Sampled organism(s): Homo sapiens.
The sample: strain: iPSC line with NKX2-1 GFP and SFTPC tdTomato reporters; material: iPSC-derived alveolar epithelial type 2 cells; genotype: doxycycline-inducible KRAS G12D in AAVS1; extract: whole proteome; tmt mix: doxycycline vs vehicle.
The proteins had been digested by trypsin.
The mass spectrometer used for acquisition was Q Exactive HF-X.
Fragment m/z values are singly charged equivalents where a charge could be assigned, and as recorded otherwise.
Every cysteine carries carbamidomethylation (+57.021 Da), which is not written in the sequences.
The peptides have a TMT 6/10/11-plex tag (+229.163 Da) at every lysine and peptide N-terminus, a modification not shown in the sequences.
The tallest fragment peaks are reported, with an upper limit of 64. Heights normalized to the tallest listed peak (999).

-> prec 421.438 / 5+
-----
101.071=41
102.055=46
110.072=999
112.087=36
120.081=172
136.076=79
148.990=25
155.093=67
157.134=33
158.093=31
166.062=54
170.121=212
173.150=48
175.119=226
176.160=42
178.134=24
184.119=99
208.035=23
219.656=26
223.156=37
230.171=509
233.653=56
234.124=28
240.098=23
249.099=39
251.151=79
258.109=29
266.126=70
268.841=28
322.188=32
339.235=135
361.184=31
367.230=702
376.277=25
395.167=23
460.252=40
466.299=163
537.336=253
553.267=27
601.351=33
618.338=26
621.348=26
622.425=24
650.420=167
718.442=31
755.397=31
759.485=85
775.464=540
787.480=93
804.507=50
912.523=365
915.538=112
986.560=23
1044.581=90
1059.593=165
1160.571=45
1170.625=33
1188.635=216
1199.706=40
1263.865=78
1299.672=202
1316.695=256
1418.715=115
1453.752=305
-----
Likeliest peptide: HVALHQEFHGKGER (confident)
Cleavages seen: 12 of 13; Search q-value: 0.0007; Protein match: Protein FMC1 homolog (FMC1, Q96HJ9); Organism: Homo sapiens; Neutral mass: 2102.154 Da
Ion assignments: y1 at 175.119, y3 at 361.184, y4 at 718.442, y5 at 775.464, y6 at 912.523, y7 at 1059.593, y8 at 1188.635, y9 at 1316.695, y10 at 1453.752, b1 at 367.230, b1^2 at 184.119, b2 at 466.299, b2^2 at 233.653, b3 at 537.336, b4 at 650.420, b5 at 787.480, b6 at 915.538, b7 at 1044.581, y1-17 at 158.093, y8-18 at 1170.625, y9-17 at 1299.672, a1 at 339.235, a4 at 622.425, a5 at 759.485, int(LH-28) at 223.156, int(QE-18) at 240.098, int(LH) at 251.151, int(QE) at 258.109, int(HQ) at 266.126, int(ALH) at 322.188, int(HQE) at 395.167, int(GKGE) at 601.351, imm Q at 101.071, imm E at 102.055, imm H at 110.072, imm R-17 at 112.087, imm F at 120.081, whole tag at 230.171